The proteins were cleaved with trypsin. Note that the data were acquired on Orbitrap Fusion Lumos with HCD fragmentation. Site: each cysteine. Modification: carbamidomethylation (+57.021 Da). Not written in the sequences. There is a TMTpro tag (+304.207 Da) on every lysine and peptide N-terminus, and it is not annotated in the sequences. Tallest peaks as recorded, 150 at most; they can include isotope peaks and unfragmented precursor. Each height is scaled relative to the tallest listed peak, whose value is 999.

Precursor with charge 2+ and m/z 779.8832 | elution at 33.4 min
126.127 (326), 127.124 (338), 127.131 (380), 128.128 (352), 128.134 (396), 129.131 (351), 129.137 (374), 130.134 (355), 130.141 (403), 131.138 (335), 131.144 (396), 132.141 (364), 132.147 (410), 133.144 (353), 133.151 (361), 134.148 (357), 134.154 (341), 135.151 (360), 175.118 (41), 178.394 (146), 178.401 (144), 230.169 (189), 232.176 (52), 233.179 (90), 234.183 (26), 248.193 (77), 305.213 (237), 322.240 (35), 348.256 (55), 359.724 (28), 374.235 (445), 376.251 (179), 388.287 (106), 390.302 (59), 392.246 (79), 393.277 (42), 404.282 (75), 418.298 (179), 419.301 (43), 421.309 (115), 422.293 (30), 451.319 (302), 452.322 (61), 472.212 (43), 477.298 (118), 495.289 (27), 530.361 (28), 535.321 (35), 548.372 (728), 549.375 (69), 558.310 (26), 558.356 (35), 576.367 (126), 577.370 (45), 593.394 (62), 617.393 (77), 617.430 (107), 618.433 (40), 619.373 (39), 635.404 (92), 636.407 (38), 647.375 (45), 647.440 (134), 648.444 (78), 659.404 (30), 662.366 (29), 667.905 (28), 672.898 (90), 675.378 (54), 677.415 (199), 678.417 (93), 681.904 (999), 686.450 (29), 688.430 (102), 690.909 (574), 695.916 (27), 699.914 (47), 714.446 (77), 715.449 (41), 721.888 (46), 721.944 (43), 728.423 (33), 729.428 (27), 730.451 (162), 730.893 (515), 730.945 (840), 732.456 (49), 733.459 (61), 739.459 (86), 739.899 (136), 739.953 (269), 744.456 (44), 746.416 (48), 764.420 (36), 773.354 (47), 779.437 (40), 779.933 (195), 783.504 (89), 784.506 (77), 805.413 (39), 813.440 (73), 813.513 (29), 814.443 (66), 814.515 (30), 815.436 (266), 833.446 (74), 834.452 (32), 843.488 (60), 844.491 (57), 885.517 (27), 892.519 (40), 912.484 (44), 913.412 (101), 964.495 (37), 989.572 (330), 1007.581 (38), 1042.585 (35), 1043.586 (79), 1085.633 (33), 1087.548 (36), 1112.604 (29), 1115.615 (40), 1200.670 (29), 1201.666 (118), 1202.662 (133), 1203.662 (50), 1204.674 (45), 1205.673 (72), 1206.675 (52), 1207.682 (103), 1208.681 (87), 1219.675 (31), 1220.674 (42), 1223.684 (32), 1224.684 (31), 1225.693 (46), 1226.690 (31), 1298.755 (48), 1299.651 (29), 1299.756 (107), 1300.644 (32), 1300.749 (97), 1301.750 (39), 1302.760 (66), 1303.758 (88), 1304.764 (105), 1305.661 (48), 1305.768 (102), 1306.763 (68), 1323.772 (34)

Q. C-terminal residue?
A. K (lysine).

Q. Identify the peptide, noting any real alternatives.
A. S(ph)PGFAS(ph)PK
Confidence in the match: confident, 99%

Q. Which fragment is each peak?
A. [(451.319, "y1"), (548.372, "y2"), (1087.548, "y7"), (472.212, "b1"), (773.354, "b4"), (530.361, "y2-H2O"), (617.393, "y3-H3PO4"), (688.430, "y4-H3PO4"), (892.519, "y6-H3PO4"), (989.572, "y7-H3PO4"), (495.289, "y7-H3PO4^2+"), (675.378, "b4-H3PO4"), (746.416, "b5-H3PO4"), (913.412, "b6-H3PO4"), (730.893, "parent-H3PO4^2+"), (305.213, "tag ion"), (126.127, "reporter ion"), (127.124, "reporter ion"), (127.131, "reporter ion"), (128.128, "reporter ion"), (128.134, "reporter ion"), (129.131, "reporter ion"), (129.137, "reporter ion"), (130.134, "reporter ion"), (130.141, "reporter ion"), (131.138, "reporter ion"), (131.144, "reporter ion"), (132.141, "reporter ion"), (132.147, "reporter ion"), (133.144, "reporter ion"), (133.151, "reporter ion"), (134.148, "reporter ion"), (134.154, "reporter ion"), (135.151, "reporter ion"), (452.322, "y1 M+1"), (549.375, "y2 M+1")]

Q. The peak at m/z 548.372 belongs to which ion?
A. m/z 548.372 is due to y2, that is, the last 2 residues (PK), charge 1+.

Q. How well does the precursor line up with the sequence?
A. Computed m/z 779.8818, giving +1.8 ppm error.